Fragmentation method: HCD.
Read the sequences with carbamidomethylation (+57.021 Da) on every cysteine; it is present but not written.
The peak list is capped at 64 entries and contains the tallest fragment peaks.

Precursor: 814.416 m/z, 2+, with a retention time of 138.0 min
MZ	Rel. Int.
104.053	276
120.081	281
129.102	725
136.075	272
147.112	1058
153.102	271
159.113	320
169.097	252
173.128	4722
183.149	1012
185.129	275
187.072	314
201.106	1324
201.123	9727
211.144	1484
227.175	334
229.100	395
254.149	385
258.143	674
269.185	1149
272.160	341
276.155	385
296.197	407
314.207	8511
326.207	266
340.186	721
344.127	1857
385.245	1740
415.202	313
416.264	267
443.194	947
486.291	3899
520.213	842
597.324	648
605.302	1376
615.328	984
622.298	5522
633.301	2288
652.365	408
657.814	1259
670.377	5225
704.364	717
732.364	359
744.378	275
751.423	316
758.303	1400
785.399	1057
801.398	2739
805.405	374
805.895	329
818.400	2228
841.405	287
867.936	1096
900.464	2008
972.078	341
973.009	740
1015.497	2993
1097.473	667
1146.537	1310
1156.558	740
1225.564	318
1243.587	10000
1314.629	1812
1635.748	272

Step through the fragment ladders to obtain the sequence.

A precursor at m/z 814.416 with charge 2+ means a neutral mass of 1626.817 Da.

y series, read from the C-terminus, starting from water plus a proton (19.018):
y1 147.112: +128.094 = K
y2 276.155: +129.043 = E
y4 486.291: +210.136 = a gap, perhaps L/I + P
y5 615.328: +129.037 = E
y6 744.378: +129.050 = E
y7 801.398: +57.020 = G
y8 900.464: +99.066 = V
y9 1015.497: +115.033 = D
y10 1146.537: +131.040 = M
y11 1243.587: +97.050 = P
y12 1314.629: +71.042 = A
Subtract the last y ion from the whole peptide (MH+): 313.20 = a gap of unknown composition

The b series goes from the N-terminus, and its starting value is a proton (1.007):
b2 201.123: +200.116 = a gap, perhaps L/I + S, or T + V
b3 314.207: +113.084 = L/I
b4 385.245: +71.038 = A

Combined: [200.116 Da]LAPMDVGEE[210.136 Da]EK. These steps give only the mass of each gap. Any L could be I.

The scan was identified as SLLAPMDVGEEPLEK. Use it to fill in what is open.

200.116: SL, 200.116 by calculation
210.136: PL, 210.137 by calculation
The peptide's calculated mass is 1626.817 Da.

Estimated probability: 99%
Annotation: 104.053 [imm. M]; 129.102 [y1-H2O]; 147.112 [y1]; 169.097 [internal AP]; 173.128 [a2]; 183.149 [internal PL-CO]; 185.129 [internal LA]; 187.072 [internal GE]; 201.106 [internal PM-CO]; 201.123 [b2]; 211.144 [internal PL]; 227.175 [internal LL]; 229.100 [internal PM]; 258.143 [y2-H2O]; 276.155 [y2]; 296.197 [b3-H2O]; 314.207 [b3]; 340.186 [internal EPL]; 344.127 [internal PMD]; 385.245 [b4]; 443.194 [internal PMDV]; 486.291 [y4]; 597.324 [y5-H2O]; 615.328 [y5]; 622.298 [y11++]; 657.814 [y12++]; 744.378 [y6]; 801.398 [y7]; 805.405 [parent-H2O++]; 805.895 [parent-NH3++]; 900.464 [y8]; 1015.497 [y9]; 1146.537 [y10]; 1243.587 [y11]; 1314.629 [y12]